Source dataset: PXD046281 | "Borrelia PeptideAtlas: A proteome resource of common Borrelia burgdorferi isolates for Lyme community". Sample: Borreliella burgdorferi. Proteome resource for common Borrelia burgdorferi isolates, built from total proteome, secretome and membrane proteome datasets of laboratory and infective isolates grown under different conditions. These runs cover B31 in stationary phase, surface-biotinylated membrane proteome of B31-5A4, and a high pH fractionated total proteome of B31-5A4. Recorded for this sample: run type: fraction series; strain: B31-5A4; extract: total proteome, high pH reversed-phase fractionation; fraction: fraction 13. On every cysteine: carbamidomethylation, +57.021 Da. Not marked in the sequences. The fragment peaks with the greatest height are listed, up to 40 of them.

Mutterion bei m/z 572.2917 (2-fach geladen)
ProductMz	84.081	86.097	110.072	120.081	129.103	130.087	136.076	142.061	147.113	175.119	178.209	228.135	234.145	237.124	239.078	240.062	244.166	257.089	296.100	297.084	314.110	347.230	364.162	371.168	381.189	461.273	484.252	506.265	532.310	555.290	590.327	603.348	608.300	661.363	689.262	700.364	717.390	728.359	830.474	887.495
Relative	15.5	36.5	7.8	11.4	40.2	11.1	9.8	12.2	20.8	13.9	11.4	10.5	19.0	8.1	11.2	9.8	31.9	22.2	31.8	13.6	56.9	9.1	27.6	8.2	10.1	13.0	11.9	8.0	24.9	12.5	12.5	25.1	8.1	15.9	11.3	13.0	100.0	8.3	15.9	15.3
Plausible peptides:
* NLFKVN(+0.98)LS(+79.97)K | medium
* N(+0.98)LFKVNLS(+79.97)K | very low
Observed mass: 1142.569 Da
Ion assignments for the first candidate: {"84.081": "imm. K-NH3", "86.097": "imm. L/I", "120.081": "imm. F", "129.103": "y1-H2O", "130.087": "y1-NH3", "147.113": "y1", "228.135": "b2", "296.100": "y2-H2O", "297.084": "y2-NH3", "314.110": "y2", "506.265": "y8-H2O(2+)", "700.364": "b6-NH3", "717.390": "b6", "830.474": "b7"}